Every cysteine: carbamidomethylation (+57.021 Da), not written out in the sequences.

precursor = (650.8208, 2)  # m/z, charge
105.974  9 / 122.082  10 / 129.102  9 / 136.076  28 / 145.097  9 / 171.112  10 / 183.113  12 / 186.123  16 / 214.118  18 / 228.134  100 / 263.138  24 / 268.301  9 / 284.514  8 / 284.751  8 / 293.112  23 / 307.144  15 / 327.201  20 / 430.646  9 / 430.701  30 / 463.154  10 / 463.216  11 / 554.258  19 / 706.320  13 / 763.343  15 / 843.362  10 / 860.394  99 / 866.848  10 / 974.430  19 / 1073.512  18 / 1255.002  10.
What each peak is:
129.102 y1-H2O
186.123 int(NV-CO)
214.118 int(NV)
228.134 b2
307.144 y2
327.201 b3
430.701 y8 2+
554.258 int(PGGNLD)
706.320 y6
763.343 y7
843.362 y8-NH3
860.394 y8
974.430 y9
1073.512 y10
Peptide call: LNVNPGGNLDCK
Certainty: 99%
PTMs: only the fixed ones
Chemical formula: C53H89N17O19S
Calculated mass: 1299.6241 Da
Matched intensity: 67%
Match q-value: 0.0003
From protein: Chitin-binding type-1 domain-containing protein (LOC112283224, A0A2K1KDT1)
Location: 286-297
Precursor neutral mass: 1299.627 Da

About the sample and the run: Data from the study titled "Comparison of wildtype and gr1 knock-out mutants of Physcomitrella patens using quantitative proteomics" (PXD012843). The sample originates from Physcomitrium patens. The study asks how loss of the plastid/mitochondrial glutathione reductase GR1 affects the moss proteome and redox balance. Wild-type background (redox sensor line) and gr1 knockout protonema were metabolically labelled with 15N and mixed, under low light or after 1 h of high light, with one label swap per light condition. The sample: material: protonema; treatment: high light; time: 1 h; mixed genotypes: wild type background (plastid roGFP2 sensor line) and gr1 knockout. Peptides were produced with trypsin as the protease. These are HCD spectra acquired on Q Exactive.